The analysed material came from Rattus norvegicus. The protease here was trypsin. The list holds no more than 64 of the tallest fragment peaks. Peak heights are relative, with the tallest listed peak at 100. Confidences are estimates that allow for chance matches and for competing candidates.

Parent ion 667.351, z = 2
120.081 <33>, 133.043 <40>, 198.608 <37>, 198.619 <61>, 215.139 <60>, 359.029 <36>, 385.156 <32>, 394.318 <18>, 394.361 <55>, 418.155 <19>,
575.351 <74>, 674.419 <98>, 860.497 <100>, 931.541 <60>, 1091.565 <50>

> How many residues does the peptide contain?
11 amino acid residues.

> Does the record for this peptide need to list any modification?
Yes, this peptide carries carbamidomethylation on C3.

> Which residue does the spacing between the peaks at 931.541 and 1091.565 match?
Gap of 160.024 observed, consistent with residue mass 160.031 for cysteine (C) with carbamidomethylation.

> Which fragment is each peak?
* 575.351 = y5
* 674.419 = y6 +V
* 860.497 = y7 +W
* 931.541 = y8 +A
* 1091.565 = y9 +C[Carbamidomethyl]
* 385.156 = b3-H2O
* 215.139 = a2
* 418.155 = int. C[Carbamidomethyl]AW
* 133.043 = Imm-C(cam)

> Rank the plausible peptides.
EIC[Carbamidomethyl]AWVVVTTR (0.99)

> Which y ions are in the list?
y5, y6, y7, y8 and y9.

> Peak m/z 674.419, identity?
The ion observed at m/z 674.419 is y6. It represents the last 6 residues (VVVTTR), charge 1+.

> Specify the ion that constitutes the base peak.
The peak at m/z 860.497 comes from y7, that is, the last 7 residues (WVVVTTR), charge 1+.